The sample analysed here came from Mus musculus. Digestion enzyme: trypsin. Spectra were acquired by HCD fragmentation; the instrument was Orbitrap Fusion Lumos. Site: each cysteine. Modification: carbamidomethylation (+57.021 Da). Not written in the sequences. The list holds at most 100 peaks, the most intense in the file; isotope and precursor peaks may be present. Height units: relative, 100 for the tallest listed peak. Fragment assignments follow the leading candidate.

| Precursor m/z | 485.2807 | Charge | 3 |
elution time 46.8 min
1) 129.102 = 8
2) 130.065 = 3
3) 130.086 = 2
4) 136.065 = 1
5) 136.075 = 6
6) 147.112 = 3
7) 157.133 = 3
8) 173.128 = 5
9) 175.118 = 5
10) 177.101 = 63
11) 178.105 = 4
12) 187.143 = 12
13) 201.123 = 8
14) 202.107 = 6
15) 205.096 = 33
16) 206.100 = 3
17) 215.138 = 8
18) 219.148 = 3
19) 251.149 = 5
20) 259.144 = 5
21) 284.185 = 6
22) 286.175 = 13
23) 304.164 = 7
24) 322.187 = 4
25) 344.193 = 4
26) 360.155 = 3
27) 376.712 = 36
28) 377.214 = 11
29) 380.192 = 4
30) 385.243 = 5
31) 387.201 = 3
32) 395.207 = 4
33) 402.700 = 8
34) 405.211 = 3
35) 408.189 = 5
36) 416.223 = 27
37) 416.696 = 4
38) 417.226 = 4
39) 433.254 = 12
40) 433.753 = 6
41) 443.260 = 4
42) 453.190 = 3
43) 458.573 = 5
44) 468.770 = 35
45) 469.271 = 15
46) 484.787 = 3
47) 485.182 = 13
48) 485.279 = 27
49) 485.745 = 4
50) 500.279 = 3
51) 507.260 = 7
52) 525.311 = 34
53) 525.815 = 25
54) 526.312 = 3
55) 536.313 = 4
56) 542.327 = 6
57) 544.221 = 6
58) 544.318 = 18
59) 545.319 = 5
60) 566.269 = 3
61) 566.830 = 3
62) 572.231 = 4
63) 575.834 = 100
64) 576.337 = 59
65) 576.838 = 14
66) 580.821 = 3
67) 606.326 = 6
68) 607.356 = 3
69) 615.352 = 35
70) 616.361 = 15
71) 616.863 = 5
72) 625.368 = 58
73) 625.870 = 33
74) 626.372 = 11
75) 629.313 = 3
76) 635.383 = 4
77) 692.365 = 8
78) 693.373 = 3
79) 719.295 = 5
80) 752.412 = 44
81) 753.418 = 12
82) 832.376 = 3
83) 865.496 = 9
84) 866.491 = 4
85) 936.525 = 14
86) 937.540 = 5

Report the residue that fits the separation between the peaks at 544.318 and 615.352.
Gap of 71.034 observed, consistent with residue mass 71.037 for alanine (A).

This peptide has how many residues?
Number of residues: 14.

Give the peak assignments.
175.118: y1
416.223: y4
544.318: y5
615.352: y6
752.412: y7
376.712: y7 2+
865.496: y8
433.254: y8 2+
936.525: y9
468.770: y9 2+
525.311: y10 2+
575.834: y11 2+
625.368: y12 2+
205.096: b2
304.164: b3
405.211: b4
566.830: y11-H2O 2+
387.201: b4-H2O
500.279: b5-H2O
177.101: a2
377.214: a4
485.279: prec 3+
173.128: int(VT-CO)
187.143: int(TI-CO)
201.123: int(VT)
215.138: int(TI)
251.149: int(IH)
286.175: int(TIA)
322.187: int(AIH)
385.243: int(VTIA)
178.105: a2 iso1
206.100: b2 iso1
417.226: y4 iso1
433.753: y8 2+ iso1
469.271: y9 2+ iso1
525.815: y10 2+ iso1
526.312: y10 2+ iso2
545.319: y5 iso1
576.337: y11 2+ iso1
576.838: y11 2+ iso2
616.361: y6 iso1
625.870: y12 2+ iso1
626.372: y12 2+ iso2
753.418: y7 iso1

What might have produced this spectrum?
GFVTIAIHAKPGSR
Posterior probability: 0.99

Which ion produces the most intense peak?
Ion: y11 2+. m/z: 575.834. Corresponds to the last 11 residues (TIAIHAKPGSR), charge 2+.

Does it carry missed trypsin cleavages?
None present.